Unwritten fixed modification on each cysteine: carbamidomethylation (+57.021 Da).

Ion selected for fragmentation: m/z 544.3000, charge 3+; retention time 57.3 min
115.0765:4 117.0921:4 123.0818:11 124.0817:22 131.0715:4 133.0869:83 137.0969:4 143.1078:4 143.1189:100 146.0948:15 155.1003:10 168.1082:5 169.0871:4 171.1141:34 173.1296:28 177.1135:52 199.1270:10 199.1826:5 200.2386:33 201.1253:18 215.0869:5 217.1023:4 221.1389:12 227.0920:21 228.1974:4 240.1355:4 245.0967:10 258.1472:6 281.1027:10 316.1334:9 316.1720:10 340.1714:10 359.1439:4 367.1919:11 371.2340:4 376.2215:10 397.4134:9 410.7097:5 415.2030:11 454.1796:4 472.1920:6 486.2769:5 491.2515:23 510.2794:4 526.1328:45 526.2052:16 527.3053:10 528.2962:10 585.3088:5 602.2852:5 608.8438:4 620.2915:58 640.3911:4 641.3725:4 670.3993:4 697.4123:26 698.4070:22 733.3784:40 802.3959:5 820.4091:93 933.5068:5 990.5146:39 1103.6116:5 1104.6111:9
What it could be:
#1 [Acetyl]-ICVLLGISLEDTQK 99%
Modifications: acetylation on the N-terminus
Share of listed intensity explained: 32%
Bonds covered: 9 of 13
From protein: D-aminoacyl-tRNA deacylase 1 (DTD1, Q8TEA8)
Taxon: Homo sapiens
Neutral mass: 1629.878 Da
Order not fixed by the main ion series: I1-C2, G6-I7, T12-K14
Marked peaks: y7 at 820.4091; y5 at 620.2915; y6 at 733.3784; y9 at 990.5146; y4 at 491.2515; y6++ at 367.1919; b3 at 415.2030; y3 at 376.2215; b2 at 316.1334; y2-NH3 at 258.1472; y7-H2O at 802.3959; y7++ at 410.7097; y10 at 1103.6116; y5-H2O at 602.2852; int(CVLL) at 486.2769; int(LGIS) at 371.2340; y11++ at 608.8438; b5 at 641.3725; b4-H2O at 510.2794

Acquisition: Organism: Homo sapiens. How were the ions fragmented? By HCD.